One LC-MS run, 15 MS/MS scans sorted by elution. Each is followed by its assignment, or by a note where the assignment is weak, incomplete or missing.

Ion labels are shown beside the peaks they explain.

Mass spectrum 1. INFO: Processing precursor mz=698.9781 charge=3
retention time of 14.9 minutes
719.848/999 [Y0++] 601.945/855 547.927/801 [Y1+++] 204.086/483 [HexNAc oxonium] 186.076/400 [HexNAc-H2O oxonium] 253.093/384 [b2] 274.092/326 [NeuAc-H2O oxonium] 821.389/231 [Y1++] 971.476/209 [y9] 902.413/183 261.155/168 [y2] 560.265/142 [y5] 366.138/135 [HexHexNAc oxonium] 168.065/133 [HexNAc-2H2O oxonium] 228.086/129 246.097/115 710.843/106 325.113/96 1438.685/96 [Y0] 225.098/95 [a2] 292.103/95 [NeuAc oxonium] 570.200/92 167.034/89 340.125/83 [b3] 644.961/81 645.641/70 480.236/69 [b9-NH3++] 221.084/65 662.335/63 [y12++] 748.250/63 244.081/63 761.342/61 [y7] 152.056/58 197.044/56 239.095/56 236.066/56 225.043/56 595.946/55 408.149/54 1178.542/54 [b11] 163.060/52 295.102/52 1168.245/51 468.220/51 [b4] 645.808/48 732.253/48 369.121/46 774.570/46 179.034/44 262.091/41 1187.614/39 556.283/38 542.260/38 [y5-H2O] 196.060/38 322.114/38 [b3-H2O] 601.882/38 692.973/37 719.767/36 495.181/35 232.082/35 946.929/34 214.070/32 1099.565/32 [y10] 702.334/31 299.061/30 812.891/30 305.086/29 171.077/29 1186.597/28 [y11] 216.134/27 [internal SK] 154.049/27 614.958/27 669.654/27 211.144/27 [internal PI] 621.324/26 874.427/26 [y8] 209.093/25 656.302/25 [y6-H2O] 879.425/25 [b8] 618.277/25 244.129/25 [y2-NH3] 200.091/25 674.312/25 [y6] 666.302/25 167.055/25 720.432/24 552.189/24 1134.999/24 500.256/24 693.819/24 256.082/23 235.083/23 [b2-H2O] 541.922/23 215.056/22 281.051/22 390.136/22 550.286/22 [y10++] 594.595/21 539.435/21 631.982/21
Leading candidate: DHSKPISNPSDNK plus O-linked sugar of composition HexNAc1Hex1NeuAc1 (+656.228 Da), site not determined
How sure: 90%

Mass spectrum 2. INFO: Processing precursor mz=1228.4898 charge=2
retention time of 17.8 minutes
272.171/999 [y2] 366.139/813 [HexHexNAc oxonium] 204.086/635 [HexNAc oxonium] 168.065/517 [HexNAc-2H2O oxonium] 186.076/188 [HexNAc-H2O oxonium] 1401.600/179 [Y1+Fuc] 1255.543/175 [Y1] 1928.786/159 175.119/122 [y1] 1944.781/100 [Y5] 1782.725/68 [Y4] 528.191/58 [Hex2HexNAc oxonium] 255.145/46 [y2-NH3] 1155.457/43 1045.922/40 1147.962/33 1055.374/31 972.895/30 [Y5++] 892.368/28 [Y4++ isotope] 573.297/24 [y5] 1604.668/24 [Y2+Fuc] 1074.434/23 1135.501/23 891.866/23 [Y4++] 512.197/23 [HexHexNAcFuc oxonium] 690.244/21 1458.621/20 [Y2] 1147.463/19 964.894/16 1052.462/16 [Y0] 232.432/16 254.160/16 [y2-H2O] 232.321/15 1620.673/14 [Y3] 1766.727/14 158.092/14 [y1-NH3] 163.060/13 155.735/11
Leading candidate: SYN[+1403.5073]DSVDPR
How sure: 90%
Modifications: an N-glycan of composition HexNAc3Hex4Fuc1 on N3 | Monoisotopic mass: 2454.9644 Da

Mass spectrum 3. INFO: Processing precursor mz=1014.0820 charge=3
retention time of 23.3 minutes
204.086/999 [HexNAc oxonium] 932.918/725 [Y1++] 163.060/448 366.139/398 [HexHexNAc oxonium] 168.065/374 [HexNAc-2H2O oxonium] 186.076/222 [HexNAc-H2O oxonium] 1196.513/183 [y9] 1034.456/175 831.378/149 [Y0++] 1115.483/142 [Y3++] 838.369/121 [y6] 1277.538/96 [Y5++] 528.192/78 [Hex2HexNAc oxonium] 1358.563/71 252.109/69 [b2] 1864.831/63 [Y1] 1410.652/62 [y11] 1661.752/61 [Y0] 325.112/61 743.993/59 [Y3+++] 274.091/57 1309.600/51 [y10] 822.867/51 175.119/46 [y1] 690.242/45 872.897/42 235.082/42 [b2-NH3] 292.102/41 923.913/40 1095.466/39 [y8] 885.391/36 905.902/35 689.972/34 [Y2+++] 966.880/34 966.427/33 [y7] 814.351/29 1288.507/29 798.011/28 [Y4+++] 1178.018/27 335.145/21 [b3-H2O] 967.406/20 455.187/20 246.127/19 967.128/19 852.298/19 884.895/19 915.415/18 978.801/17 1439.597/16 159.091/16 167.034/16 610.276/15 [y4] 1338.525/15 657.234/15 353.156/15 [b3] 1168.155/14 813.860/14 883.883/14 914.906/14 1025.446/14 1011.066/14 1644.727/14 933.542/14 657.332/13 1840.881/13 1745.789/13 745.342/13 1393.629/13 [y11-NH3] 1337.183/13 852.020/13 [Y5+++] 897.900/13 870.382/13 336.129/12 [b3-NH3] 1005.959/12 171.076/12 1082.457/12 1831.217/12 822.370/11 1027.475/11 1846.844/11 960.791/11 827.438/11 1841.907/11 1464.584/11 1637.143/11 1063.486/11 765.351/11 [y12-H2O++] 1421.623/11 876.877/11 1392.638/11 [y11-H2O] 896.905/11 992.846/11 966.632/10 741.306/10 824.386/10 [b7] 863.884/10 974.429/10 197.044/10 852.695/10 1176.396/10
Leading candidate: NHTITEQPMC[+57.0215]FQR, glycosylated (about 1378 Da of glycan, composition uncertain)
How sure: 90%

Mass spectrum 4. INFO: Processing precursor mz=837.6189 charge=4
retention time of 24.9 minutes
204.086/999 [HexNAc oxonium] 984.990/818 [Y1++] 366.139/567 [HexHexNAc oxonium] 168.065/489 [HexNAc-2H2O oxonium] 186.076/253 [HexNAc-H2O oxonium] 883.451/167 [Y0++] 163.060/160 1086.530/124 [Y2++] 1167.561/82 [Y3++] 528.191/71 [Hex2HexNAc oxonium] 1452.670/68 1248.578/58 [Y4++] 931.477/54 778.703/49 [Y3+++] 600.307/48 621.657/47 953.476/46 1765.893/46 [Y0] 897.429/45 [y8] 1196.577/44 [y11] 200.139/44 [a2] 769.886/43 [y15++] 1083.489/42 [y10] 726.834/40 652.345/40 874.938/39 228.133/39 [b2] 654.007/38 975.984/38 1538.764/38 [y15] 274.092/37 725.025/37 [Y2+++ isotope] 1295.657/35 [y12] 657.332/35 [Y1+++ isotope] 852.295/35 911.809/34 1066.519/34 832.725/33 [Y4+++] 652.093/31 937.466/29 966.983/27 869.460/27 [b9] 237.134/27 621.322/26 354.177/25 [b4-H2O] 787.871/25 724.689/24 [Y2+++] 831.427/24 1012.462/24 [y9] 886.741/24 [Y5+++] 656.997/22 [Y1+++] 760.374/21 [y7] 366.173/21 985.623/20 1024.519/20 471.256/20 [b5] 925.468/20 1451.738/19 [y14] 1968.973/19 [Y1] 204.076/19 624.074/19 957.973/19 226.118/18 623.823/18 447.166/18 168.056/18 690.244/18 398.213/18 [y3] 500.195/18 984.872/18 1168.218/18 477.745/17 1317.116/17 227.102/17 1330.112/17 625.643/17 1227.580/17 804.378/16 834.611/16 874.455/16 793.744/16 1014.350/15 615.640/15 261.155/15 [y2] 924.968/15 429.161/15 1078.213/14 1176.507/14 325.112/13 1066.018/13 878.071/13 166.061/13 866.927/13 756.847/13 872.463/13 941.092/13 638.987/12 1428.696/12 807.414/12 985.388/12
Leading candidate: N[+1581.5551]ISGVVLADHSGAFHNK
How sure: 90%
Modifications: an N-glycan of composition HexNAc3Hex6 on N1 | Monoisotopic mass: 3346.4458 Da

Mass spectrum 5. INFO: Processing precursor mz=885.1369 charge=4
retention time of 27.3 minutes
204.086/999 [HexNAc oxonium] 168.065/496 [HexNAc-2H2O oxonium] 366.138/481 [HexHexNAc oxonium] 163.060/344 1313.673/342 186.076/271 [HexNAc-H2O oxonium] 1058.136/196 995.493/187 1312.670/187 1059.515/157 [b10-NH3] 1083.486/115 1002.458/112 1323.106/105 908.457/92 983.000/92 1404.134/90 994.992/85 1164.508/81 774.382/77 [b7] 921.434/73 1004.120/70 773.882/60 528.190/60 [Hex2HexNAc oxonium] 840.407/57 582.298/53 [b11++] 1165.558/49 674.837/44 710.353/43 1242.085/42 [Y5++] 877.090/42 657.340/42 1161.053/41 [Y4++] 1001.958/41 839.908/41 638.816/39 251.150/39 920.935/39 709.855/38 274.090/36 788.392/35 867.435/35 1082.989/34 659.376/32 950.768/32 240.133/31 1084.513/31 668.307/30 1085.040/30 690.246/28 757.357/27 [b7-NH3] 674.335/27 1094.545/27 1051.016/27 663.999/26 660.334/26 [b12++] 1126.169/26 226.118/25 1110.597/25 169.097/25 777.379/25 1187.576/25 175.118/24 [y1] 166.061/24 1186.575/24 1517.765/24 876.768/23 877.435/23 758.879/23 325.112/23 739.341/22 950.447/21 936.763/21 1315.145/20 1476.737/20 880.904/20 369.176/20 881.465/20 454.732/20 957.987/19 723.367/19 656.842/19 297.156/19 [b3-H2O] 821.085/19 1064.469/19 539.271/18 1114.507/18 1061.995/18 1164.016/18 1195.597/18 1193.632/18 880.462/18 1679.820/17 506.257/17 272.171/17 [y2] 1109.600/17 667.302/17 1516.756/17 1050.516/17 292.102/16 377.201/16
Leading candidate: NVTLSC[+57.0215]VSKSSRPR carrying about 1947 Da of N-glycan of unsettled composition
How sure: 90%

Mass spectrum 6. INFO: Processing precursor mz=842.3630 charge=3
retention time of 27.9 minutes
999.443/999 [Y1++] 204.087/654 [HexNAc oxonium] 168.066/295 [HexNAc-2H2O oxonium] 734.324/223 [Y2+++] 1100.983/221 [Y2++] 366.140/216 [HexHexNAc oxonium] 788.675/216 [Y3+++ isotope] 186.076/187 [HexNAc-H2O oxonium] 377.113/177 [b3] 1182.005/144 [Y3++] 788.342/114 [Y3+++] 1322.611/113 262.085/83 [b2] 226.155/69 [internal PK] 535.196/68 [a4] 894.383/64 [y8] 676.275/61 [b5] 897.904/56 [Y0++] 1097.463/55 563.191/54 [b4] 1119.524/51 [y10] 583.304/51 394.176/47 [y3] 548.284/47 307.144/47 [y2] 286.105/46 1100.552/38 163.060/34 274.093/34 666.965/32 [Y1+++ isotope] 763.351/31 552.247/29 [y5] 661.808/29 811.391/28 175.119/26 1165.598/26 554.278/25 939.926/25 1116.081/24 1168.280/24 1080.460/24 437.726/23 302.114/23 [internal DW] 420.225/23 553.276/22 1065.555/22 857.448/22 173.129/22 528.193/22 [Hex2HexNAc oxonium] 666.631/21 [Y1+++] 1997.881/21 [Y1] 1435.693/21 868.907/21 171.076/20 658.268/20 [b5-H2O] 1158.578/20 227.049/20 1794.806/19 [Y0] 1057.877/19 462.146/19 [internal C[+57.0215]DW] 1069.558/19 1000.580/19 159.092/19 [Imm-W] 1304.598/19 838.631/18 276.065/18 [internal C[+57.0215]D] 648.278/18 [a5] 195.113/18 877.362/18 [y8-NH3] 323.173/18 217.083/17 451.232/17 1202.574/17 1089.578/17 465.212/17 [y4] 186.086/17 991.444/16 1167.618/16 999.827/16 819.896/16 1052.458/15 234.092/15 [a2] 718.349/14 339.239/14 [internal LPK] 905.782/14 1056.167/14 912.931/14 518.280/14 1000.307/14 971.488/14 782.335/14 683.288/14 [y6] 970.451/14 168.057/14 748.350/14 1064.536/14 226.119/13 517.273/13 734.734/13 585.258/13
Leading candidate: TC[+57.0215]DWLPKPN[+730.2644]MSASC[+57.0215]K
How sure: 90%
Modifications: carbamidomethylation on C2, an N-glycan of composition HexNAc2Hex2 on N9 and carbamidomethylation on C14 | Monoisotopic mass: 2524.0543 Da

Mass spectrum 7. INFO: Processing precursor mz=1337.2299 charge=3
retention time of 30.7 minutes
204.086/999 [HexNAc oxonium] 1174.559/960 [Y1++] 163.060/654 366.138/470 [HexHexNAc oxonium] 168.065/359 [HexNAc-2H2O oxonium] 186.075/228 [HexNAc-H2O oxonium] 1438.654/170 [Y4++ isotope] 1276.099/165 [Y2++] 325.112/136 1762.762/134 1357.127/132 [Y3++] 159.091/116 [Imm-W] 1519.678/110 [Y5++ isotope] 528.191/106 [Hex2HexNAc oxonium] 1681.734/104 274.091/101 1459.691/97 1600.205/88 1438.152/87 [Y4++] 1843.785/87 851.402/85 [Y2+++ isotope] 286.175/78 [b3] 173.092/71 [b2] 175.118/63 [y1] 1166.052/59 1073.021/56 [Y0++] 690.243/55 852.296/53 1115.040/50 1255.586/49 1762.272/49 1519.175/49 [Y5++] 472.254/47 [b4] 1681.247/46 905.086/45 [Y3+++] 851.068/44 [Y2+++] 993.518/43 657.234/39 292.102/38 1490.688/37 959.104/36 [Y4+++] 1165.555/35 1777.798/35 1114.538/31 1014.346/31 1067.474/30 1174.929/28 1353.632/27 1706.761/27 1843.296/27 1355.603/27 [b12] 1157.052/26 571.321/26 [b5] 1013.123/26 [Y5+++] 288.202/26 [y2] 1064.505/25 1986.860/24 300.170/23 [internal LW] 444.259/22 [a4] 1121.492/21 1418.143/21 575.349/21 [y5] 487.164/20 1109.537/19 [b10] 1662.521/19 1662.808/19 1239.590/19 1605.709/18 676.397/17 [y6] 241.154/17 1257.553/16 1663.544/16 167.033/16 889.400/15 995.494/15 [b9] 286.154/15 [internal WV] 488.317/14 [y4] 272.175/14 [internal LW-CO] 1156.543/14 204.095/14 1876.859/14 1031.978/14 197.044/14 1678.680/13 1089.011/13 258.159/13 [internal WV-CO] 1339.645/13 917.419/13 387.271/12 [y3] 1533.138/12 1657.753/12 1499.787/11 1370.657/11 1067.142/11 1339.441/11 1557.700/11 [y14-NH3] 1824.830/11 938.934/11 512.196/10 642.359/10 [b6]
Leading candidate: TALWVATDHNMDNTSTVLR with an N-glycan of about 1865 Da, composition not settled
How sure: 90%

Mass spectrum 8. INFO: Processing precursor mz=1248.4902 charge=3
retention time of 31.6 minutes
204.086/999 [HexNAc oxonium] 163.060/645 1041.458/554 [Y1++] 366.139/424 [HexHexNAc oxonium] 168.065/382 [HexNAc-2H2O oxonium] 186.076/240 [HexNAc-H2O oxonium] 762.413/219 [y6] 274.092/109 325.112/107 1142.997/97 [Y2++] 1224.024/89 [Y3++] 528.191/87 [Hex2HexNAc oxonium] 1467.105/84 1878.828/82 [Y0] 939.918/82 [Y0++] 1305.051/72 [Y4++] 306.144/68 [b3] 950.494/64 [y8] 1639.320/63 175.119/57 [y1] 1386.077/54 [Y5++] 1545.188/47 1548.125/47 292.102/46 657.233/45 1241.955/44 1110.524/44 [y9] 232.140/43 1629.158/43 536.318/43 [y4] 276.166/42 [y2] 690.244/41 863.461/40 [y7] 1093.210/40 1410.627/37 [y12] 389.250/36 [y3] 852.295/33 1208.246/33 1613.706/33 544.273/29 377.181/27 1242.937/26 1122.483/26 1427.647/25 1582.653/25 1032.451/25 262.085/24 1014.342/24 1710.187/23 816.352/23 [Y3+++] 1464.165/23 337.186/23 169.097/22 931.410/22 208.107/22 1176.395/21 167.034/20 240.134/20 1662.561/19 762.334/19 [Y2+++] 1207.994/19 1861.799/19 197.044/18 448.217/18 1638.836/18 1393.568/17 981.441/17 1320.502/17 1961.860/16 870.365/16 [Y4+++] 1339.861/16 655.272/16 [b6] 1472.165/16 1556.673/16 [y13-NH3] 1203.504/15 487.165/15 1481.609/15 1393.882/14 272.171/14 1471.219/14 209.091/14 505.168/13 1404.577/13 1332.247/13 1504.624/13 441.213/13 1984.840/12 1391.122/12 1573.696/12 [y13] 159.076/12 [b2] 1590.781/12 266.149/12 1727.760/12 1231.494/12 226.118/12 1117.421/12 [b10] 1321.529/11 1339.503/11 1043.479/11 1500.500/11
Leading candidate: TGFYGENC[+57.0215]STPEFLTR with an N-glycan of about 1865 Da, composition not settled
How sure: 90%

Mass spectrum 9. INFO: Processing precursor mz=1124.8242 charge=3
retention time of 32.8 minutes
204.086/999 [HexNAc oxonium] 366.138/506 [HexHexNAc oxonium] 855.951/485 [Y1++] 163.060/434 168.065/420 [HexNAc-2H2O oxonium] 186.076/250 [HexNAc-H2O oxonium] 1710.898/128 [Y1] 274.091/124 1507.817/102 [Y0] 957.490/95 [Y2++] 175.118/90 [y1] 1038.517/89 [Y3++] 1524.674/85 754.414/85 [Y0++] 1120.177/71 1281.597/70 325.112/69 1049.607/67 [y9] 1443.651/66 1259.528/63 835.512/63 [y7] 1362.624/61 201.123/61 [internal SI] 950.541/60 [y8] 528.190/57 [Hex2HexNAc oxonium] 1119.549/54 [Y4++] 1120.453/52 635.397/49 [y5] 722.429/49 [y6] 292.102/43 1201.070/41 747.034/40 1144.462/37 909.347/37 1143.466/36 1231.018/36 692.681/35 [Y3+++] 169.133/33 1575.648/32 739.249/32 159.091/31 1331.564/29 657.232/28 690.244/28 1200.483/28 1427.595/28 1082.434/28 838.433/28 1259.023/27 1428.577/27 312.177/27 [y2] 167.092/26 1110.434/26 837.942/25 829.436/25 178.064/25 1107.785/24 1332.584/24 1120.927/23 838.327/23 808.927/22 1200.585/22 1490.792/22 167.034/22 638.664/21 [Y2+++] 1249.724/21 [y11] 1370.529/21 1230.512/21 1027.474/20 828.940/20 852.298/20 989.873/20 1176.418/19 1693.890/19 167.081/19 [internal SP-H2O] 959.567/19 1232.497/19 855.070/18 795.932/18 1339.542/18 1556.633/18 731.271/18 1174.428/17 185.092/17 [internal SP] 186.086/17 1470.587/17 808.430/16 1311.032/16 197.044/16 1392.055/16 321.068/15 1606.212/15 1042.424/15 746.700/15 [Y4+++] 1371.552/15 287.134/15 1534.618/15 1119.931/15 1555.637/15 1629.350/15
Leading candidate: NGSSIVDLSPLIHR, glycosylated (about 1865 Da of glycan, composition uncertain)
How sure: 90%

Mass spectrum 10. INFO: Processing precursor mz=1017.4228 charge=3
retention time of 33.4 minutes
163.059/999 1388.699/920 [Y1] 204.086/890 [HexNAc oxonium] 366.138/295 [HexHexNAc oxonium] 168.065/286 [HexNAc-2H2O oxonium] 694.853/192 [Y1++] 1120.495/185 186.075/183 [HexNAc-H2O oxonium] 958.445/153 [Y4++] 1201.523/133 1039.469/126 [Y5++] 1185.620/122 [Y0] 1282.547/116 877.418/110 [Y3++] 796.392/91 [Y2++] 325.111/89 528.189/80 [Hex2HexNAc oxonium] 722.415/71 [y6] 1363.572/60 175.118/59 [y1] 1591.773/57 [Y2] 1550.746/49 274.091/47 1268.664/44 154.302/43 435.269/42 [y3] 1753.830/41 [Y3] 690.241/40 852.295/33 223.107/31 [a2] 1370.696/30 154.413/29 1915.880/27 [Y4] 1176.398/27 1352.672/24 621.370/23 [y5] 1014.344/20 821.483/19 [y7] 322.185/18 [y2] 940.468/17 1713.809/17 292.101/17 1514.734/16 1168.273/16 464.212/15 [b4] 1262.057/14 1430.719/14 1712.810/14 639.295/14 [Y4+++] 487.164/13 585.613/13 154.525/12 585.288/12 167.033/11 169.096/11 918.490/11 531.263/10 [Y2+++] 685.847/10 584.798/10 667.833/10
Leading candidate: SYNVTSVLFR with an N-glycan of about 1865 Da, composition not settled
How sure: 90%

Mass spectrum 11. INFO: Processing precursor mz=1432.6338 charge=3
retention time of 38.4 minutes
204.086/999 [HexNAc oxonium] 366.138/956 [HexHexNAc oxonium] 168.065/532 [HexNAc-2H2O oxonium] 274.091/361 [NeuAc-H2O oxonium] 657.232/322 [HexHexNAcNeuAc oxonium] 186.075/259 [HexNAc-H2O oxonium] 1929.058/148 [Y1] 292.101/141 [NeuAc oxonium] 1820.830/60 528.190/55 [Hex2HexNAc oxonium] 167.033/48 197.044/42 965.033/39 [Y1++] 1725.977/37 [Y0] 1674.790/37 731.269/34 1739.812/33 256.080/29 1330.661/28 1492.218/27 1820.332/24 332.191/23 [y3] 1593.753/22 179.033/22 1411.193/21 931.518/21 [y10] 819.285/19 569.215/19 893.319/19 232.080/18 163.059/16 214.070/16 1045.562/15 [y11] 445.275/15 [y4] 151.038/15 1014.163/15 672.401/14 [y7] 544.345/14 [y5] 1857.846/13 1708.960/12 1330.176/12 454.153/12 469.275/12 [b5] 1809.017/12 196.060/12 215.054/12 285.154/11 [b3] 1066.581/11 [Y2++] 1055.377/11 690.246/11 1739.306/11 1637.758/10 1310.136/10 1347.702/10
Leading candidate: GLNIALVN[+2569.9046]GTTGAVLGQK
How sure: 90%
Modifications: an N-glycan of composition HexNAc5Hex6NeuAc2 on N8 | Monoisotopic mass: 4294.8831 Da

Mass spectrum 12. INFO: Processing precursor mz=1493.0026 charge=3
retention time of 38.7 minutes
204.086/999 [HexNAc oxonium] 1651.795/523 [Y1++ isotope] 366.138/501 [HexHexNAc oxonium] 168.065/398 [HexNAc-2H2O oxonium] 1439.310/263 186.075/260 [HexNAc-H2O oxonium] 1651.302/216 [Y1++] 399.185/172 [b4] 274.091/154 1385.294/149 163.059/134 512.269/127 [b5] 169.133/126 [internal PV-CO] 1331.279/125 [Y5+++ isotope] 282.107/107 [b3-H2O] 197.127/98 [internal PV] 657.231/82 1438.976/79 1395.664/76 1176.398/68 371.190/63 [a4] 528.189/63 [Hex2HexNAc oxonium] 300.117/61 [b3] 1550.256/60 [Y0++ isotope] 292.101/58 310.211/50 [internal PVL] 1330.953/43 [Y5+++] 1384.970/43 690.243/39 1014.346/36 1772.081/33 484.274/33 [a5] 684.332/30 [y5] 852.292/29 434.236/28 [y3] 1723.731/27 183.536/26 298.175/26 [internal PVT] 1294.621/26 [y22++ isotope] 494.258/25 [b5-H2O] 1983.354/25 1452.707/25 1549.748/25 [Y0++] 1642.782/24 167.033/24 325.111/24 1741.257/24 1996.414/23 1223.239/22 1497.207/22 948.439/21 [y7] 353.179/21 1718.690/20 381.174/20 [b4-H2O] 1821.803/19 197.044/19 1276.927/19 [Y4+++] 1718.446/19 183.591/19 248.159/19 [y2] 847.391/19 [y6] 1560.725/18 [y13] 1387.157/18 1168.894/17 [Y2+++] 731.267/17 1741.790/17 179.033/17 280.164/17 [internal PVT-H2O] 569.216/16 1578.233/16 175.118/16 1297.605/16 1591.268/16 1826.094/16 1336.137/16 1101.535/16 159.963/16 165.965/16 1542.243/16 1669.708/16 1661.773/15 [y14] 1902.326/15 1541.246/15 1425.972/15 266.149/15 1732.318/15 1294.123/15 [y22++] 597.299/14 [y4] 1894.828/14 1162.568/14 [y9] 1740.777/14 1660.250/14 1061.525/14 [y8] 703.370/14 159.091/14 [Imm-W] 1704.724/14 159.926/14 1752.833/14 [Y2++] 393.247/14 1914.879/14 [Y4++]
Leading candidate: DSPVLPVTLQC[+57.0215]NLTSSSHTLTYSYWTK with an N-glycan of about 1378 Da, composition not settled
How sure: 90%

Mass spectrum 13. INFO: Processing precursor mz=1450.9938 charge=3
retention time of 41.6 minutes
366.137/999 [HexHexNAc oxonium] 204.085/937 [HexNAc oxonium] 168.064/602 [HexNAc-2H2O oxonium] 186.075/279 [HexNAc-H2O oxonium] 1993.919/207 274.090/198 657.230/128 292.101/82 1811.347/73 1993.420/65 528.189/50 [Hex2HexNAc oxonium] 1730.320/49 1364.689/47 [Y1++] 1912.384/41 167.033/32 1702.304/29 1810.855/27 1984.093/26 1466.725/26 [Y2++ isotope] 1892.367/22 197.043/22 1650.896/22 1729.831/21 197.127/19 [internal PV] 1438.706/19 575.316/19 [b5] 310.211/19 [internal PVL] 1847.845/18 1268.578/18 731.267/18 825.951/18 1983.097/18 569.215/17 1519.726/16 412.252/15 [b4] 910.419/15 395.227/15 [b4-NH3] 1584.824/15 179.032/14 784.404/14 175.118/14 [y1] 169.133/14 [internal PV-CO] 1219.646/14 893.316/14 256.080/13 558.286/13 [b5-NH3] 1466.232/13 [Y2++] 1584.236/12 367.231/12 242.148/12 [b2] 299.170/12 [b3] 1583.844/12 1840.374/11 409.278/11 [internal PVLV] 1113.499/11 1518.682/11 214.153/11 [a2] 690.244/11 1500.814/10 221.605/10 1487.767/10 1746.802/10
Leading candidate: QIGLYPVLVIDSSGYVNPNYTGR plus an N-glycan near 1826 Da; its composition is open
How sure: 90%

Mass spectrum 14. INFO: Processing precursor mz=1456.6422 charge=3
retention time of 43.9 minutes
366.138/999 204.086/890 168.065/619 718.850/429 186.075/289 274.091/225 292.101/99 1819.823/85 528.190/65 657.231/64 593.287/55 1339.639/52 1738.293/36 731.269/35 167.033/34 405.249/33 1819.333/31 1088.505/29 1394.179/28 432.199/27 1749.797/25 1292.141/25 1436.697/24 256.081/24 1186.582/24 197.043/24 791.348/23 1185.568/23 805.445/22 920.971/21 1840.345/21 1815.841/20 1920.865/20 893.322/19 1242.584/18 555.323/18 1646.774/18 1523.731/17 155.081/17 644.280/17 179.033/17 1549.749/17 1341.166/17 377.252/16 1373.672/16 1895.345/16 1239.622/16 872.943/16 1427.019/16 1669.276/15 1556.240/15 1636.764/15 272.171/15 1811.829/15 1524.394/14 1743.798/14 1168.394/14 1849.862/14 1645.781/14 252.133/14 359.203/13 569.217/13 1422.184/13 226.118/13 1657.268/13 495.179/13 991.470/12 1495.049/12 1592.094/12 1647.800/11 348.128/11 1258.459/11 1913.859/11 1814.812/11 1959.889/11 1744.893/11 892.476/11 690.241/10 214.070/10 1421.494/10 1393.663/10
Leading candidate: no reliable match

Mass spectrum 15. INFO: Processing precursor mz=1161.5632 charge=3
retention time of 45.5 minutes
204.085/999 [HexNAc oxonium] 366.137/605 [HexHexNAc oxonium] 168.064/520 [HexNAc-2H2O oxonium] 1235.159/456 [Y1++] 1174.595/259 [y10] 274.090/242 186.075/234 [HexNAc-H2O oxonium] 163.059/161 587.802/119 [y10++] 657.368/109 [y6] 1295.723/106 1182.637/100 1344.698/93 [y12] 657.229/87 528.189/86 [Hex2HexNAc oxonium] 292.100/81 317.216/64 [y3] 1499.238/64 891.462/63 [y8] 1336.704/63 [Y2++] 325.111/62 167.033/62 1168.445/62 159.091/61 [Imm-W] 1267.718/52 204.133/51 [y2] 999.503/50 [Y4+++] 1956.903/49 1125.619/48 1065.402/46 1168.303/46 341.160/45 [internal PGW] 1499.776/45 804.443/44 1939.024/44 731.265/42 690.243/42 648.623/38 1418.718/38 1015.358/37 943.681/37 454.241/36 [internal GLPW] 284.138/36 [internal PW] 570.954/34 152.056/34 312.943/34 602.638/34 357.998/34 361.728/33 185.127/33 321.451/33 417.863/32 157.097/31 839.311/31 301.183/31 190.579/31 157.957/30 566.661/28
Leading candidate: RNPNITLIGLPWSFPGWLGK with an N-glycan of about 1216 Da, composition not settled
How sure: 90%

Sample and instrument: Digestion was done with trypsin. Fragment ions were generated by HCD.